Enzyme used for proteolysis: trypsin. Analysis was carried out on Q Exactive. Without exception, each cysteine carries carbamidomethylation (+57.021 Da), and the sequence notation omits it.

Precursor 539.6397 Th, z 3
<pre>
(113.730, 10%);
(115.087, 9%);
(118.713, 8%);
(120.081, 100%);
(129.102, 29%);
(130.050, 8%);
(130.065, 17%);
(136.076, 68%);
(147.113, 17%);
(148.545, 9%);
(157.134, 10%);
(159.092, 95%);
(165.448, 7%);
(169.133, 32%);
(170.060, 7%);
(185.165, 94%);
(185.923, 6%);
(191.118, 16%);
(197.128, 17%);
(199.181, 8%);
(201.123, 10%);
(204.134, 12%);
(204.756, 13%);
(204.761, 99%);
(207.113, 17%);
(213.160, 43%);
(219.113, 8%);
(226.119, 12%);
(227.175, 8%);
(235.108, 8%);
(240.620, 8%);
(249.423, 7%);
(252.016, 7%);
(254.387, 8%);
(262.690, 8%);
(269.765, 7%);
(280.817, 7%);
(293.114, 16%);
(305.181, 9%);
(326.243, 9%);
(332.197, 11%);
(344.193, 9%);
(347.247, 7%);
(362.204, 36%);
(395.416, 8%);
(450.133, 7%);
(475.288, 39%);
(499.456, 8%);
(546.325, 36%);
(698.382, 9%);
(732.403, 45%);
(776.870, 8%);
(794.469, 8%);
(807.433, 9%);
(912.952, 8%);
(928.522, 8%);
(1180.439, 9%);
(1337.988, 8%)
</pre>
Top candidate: IVIAYEPVWAIGTGK
Estimated probability: 0.50
Competing matches: LVIAYEPVWAIGTGK (0.50)
Leucine and isoleucine cannot be told apart here.
Precursor neutral mass: 1615.897 Da
Fragment matches, taking the likeliest candidate:
y1-H2O	129.102
Y immonium	136.076
y1	147.113
W immonium	159.092
int. PV-CO	169.133
a2	185.165
int. PV	197.128
y2	204.134
int. AY-CO	207.113
b2	213.160
int. AY	235.108
int. YE	293.114
y3	305.181
b3	326.243
y4-H2O	344.193
y4	362.204
y5	475.288
y6	546.325
y7	732.403
y9	928.522